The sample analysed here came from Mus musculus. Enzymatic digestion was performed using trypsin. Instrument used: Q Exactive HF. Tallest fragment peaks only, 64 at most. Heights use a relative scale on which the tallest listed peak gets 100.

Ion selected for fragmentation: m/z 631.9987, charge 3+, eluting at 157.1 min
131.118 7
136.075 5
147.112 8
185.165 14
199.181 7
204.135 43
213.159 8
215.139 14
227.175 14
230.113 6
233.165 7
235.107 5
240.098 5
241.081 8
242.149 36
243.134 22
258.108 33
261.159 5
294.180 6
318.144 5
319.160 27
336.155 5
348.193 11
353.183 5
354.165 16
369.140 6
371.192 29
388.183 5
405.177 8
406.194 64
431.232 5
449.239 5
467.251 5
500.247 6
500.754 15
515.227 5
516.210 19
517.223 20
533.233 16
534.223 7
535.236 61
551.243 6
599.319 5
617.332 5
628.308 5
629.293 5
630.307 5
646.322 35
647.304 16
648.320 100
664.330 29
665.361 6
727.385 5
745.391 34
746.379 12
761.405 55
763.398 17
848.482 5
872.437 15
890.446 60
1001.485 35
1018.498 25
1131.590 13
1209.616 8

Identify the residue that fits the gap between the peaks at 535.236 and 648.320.
Taking the difference yields 113.084, in agreement with leucine or isoleucine (L/I), residue mass 113.084.

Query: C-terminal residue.
Lysine [K].

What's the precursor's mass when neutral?
Multiplying (m/z − 1.00728) by 3 gives a neutral mass of 1892.974 Da.

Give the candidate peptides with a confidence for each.
QSTSFLVLQEILESDGK (confidence 0.99)

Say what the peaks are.
147.112 → y1
185.165 → internal-LV-CO
199.181 → internal-IL-CO
204.135 → y2
213.159 → internal-LV
215.139 → internal-EI-CO
227.175 → internal-IL
230.113 → internal-QE-CO
233.165 → internal-FL-CO
235.107 → internal-SF
240.098 → internal-QE-H2O
242.149 → internal-LQ
243.134 → internal-EI
258.108 → internal-QE
261.159 → internal-FL
318.144 → internal-TSF-H2O
319.160 → y3
336.155 → internal-TSF
348.193 → internal-SFL
353.183 → internal-LQE-H2O
371.192 → internal-LQE
388.183 → y4-H2O
406.194 → y4
449.239 → internal-TSFL
500.754 → y9-H2O^2
517.223 → y5-H2O
533.233 → b5-H2O
534.223 → b5-NH3
535.236 → y5
551.243 → b5
630.307 → y6-H2O
646.322 → b6-H2O
647.304 → b6-NH3
648.320 → y6
664.330 → b6
745.391 → b7-H2O
746.379 → b7-NH3
761.405 → y7
763.398 → b7
872.437 → y8-H2O
890.446 → y8
1001.485 → y9-NH3
1018.498 → y9
1131.590 → y10

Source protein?
PDZ and LIM domain protein 1 (Pdlim1, O70400), residues 210 to 226.